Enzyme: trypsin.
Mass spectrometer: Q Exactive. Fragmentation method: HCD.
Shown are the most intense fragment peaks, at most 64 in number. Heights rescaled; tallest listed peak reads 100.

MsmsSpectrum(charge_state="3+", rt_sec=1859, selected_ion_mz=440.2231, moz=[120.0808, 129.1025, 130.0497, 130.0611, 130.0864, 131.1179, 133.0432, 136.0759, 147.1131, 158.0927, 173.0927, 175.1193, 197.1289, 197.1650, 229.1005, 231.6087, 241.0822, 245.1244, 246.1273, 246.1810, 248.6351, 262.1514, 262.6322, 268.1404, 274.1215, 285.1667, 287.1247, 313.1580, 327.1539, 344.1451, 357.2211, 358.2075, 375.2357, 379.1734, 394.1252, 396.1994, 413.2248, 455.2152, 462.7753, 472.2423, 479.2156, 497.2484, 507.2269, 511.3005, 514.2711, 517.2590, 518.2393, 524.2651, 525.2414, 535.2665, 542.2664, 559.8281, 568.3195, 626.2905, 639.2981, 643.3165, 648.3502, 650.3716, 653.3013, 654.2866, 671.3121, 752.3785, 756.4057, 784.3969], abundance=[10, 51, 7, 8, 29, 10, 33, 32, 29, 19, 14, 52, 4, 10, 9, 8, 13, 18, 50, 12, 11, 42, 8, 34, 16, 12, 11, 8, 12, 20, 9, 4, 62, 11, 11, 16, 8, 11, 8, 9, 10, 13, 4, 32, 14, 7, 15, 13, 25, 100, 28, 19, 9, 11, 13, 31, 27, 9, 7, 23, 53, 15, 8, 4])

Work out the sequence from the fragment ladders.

The 3+ precursor at m/z 440.2231 corresponds to a neutral mass of 1317.647 Da.

Stepping through the y ions from the C-terminus, beginning from water plus a proton (19.018):
y1 175.1193: +156.1015 = R
y2 262.1514: +87.0321 = S
y3 375.2357: +113.0843 = L/I
y4 535.2665: +160.0308 = C(+57.02)
y5 648.3502: +113.0837 = L/I
Delta mass, final y ion to intact peptide (MH+): 670.30 = a stretch that the mass alone does not identify

The b-ion series, read from the N-terminus, with a start of 1.007 (one proton):
b2 285.1667: +284.1594 = a gap (could be Q + R, in either order)
b3 413.2248: +128.0581 = Q
b4 542.2664: +129.0416 = E
b5 671.3121: +129.0457 = E
b6 784.3969: +113.0848 = L/I

That gives <284.1594>QEELC[Carbamidomethyl]LSR; these steps do not settle the rest. I and L are not distinguished.

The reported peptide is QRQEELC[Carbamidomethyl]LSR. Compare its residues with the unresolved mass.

284.1594 Da is QR, whose residues add up to 284.160.
Total: 1317.646 Da calculated, 1317.647 Da from the precursor.

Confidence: very strong
Explained peaks:
- 133.0432: imm. C(cam)
- 158.0927: y1-NH3+
- 175.1193: y1+
- 245.1244: y2-NH3+
- 246.1273: internal LC[Carbamidomethyl]-CO
- 262.1514: y2+
- 262.6322: b4-H2O++
- 268.1404: y4++
- 274.1215: internal LC[Carbamidomethyl]
- 285.1667: b2+
- 327.1539: b5-H2O++
- 357.2211: y3-H2O+
- 358.2075: y3-NH3+
- 375.2357: y3+
- 396.1994: b3-NH3+
- 413.2248: b3+
- 514.2711: a4+
- 517.2590: y4-H2O+
- 518.2393: y4-NH3+
- 525.2414: b4-NH3+
- 535.2665: y4+
- 542.2664: b4+
- 643.3165: a5+
- 648.3502: y5+
- 653.3013: b5-H2O+
- 654.2866: b5-NH3+
- 671.3121: b5+
- 756.4057: a6+
- 784.3969: b6+